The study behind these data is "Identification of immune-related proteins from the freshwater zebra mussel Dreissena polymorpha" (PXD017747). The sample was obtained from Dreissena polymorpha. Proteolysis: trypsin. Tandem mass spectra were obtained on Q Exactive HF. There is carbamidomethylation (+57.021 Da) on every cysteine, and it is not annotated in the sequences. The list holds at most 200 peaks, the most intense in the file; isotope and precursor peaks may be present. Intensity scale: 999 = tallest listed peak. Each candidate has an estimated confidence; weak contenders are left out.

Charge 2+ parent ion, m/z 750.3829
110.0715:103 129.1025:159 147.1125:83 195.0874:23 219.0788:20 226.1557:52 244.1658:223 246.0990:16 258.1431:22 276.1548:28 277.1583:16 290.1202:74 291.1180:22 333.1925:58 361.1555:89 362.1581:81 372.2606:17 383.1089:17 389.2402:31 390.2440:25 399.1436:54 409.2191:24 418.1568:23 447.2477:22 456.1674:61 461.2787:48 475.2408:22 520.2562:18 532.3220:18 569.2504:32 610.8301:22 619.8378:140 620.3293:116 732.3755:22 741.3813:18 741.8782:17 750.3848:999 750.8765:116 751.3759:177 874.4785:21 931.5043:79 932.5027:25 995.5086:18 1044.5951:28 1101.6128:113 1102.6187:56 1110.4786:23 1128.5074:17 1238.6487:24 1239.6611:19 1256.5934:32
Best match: TCHGLGGWTGTKPK (highly likely, 90%)
Modifications: only the fixed ones; Formula: C65H102N20O19S; Calculated mass: 1498.7351 Da; Error: +10.8 ppm; Intensity explained: 40%; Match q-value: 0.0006; Residues whose order the peaks leave open: T1-C2, G7-T11
What each peak is:
- 244.1658: y2+
- 129.1025: y1-H2O+
- 619.8378: y12++
- 1101.6128: y11+
- 110.0715: imm(H)
- 147.1125: y1+
- 931.5043: y9+
- 456.1674: b4+
- 1102.6187: y11+ M+1
- 399.1436: b3+
- 226.1557: y2-H2O+
- 569.2504: b5+
- 1256.5934: b12+
- 1044.5951: y10+
- 932.5027: y9+ M+1
- 1238.6487: y12+
- 1110.4786: b11-H2O+
- 195.0874: int. HG
- 610.8301: y12-H2O++
- 874.4785: y8+
- 1239.6611: y12+ M+1
- 741.3813: precursor-H2O++
- 741.8782: precursor-H2O++ M+1
- 1128.5074: b11+
- 372.2606: y3+